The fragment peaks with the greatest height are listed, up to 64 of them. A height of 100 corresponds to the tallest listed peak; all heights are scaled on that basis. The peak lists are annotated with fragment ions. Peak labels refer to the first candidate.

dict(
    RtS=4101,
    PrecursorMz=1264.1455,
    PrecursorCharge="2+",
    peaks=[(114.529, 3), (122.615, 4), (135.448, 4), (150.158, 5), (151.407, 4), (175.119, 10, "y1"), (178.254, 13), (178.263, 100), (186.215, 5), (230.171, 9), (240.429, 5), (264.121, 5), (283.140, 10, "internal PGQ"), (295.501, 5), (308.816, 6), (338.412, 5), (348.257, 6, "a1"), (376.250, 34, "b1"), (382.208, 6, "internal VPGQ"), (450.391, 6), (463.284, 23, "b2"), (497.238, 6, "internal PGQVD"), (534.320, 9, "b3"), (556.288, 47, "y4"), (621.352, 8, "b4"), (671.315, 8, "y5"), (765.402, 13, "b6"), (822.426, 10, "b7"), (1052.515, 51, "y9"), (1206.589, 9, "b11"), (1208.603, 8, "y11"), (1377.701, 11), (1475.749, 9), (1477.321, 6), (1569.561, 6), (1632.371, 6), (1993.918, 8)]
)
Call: (+304.21)-ASASGSGPASELGVPGQVDFYAR (confident, 99%)
Formula: C104[13C]7H172N28[15N]2O37 | Theoretical neutral mass: 2526.2675 Da | Intensity explained: 53% | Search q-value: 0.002 | Protein match: [Pyruvate dehydrogenase (acetyl-transferring)] kinase isozyme 1, mitochondrial (Pdk1, Q8BFP9) | Taxon: Mus musculus | Termini: one end was not made by the enzyme

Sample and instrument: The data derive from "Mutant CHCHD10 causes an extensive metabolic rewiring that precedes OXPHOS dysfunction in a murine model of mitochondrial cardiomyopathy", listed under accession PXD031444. Material from Mus musculus was analysed. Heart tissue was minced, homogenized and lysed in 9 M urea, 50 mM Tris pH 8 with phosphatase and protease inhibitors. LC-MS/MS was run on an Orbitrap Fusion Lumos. Proteins were cut into peptides with trypsin. Instrument: Orbitrap Fusion Lumos, HCD.